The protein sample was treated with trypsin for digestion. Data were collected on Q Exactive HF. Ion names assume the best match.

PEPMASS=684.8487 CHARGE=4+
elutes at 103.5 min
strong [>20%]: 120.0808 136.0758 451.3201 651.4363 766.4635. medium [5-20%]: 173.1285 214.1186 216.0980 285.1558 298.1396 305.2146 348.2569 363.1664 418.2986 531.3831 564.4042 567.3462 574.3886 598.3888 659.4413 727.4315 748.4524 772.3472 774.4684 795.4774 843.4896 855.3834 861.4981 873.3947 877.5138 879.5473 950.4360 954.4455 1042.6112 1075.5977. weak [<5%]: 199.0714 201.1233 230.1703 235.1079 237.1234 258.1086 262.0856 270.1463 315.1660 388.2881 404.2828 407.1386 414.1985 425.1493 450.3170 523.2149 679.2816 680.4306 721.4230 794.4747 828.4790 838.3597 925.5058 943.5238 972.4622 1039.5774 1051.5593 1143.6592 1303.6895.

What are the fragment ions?
120.0808 [Imm-F] | 136.0758 [Imm-Y] | 173.1285 [int. TV-CO] | 201.1233 [int. TV] | 214.1186 [b2] | 216.0980 [int. SQ] | 235.1079 [int. FS] | 258.1086 [int. AEG] | 262.0856 [int. C(cam)T] | 285.1558 [b3] | 305.2146 [cleaved tag] | 315.1660 [int. SQV] | 363.1664 [int. FSQ] | 407.1386 [int. C(cam)TY-H2O] | 414.1985 [b4] | 425.1493 [int. C(cam)TY] | 451.3201 [y1] | 564.4042 [y2] | 651.4363 [y3] | 748.4524 [y4-H2O] | 766.4635 [y4] | 772.3472 [b8] | 855.3834 [b9-H2O] | 873.3947 [b9] | 879.5473 [y5] | 954.4455 [b10-H2O] | 972.4622 [b10] | 1042.6112 [y6] | 1143.6592 [y7] | 1303.6895 [y8]

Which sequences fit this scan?
#1 VNAEGSVDTVFSQVC(cam)TYLDSLK(tmtpro) - near certain, 99%

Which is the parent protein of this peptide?
Adenylate kinase isoenzyme 1 (Ak1, P39069), residues 173 to 194 (shared; other genes: 1).

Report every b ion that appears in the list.
b2, b3, b4, b8, b9 and b10.

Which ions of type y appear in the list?
y1, y2, y3, y4, y5, y6, y7 and y8.